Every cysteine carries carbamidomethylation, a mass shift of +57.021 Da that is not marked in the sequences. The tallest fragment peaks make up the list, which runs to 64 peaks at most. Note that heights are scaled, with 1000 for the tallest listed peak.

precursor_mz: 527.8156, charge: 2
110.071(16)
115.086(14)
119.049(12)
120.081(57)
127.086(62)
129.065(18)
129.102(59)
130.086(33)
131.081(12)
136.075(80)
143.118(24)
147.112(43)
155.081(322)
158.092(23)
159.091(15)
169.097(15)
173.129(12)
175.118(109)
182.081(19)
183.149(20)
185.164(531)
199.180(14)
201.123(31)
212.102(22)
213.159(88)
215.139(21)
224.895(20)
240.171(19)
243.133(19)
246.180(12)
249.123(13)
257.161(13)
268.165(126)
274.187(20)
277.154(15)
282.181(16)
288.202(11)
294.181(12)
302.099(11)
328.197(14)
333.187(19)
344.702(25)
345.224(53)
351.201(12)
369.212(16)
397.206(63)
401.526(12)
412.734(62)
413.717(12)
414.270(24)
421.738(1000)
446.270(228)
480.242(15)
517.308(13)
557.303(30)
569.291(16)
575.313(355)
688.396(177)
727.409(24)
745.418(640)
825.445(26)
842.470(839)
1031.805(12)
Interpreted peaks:
| m/z | ion |
|---|---|
| 175.118 | y(1) +R |
| 274.187 | y(2) +V |
| 345.224 | y(3) +A |
| 446.270 | y(4) +T |
| 575.313 | y(5) +E |
| 688.396 | y(6) +I |
| 344.702 | y(6)++ |
| 745.418 | y(7) +G |
| 842.470 | y(8) +P |
| 421.738 | y(8)++ |
| 213.159 | b(2) +VI |
| 158.092 | y(1)-NH3 |
| 257.161 | y(2)-NH3 |
| 328.197 | y(3)-NH3 |
| 557.303 | y(5)-H2O |
| 727.409 | y(7)-H2O |
| 825.445 | y(8)-NH3 |
| 412.734 | y(8)-H2O++ |
| 185.164 | a(2) |
| 127.086 | internal PG-CO |
| 155.081 | internal PG |
| 215.139 | internal IE-CO |
| 243.133 | internal IE |
| 268.165 | internal IPG |
| 397.206 | internal PGIE |
| 569.291 | internal PGIETA |
Matches:
  VIPGIETAVR (99%)
Formula: C47H83N13O14
Theoretical neutral mass: 1053.6182 Da
Error: -1.5 ppm
Share of listed intensity explained: 86%
Backbone bonds with an ion: 8 of 9

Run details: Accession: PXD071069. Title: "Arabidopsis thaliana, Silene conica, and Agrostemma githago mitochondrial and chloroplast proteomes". Conditions of this sample: organism: Arabidopsis thaliana; strain: Col-0; material: purified chloroplasts from rosette leaves; time: about 9 weeks after sowing; medium: potting mix, short day (10 h light); extract: PreOmics iST lysis, S-trap tryptic digest. Proteins were proteolysed with trypsin. The instrument in this experiment was Q Exactive HF; ions were fragmented by HCD.